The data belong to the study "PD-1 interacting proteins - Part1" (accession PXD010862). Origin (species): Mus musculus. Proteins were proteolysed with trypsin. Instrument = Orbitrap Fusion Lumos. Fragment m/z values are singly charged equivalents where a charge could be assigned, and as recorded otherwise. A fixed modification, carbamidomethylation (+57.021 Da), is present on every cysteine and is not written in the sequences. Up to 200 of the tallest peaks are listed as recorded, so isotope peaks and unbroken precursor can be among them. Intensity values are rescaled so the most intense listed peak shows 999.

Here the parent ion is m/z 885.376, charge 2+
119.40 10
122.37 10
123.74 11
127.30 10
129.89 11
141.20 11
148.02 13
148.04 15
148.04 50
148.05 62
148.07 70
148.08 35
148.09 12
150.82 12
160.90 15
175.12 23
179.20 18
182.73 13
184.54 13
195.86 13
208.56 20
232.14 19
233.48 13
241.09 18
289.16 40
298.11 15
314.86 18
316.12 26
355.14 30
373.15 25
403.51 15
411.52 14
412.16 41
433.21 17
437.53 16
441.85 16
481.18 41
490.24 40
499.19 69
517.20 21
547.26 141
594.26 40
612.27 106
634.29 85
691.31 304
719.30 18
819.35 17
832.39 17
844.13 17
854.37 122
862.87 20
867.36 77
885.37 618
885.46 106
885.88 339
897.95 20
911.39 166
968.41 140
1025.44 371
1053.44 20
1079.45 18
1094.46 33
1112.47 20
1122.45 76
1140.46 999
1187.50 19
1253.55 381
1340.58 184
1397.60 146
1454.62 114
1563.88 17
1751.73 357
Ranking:
#1 GGSGGGGSIS[+27.9949]GGGYGSGGGSGGR (prob. 90%)
Mods: formylation on S10 | Monoisotopic mass: 1768.7361 Da | Bond coverage: 17 of 22 | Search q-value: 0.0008 | Organism: Homo sapiens | Measured neutral mass: 1768.737 Da | Stretches of unproven order: G1-G5, G19-S20
Annotation:
- y1, 175.12
- y2, 232.14
- b4-H2O, 241.09
- y3, 289.16
- b5-H2O, 298.11
- b5, 316.12
- b6-H2O, 355.14
- b6, 373.15
- b7-H2O, 412.16
- y5, 433.21
- y6, 490.24
- b8-H2O, 499.19
- b8, 517.20
- y7, 547.26
- b9-H2O, 612.27
- y8, 634.29
- y9, 691.31
- y18-NH3^2, 719.30
- y21-H2O^2, 819.35
- y10, 854.37
- y11, 911.39
- y12, 968.41
- y13, 1025.44
- b14, 1079.45
- y14-H2O, 1122.45
- y14, 1140.46
- y15, 1253.55
- y16, 1340.58
- y17, 1397.60
- y18, 1454.62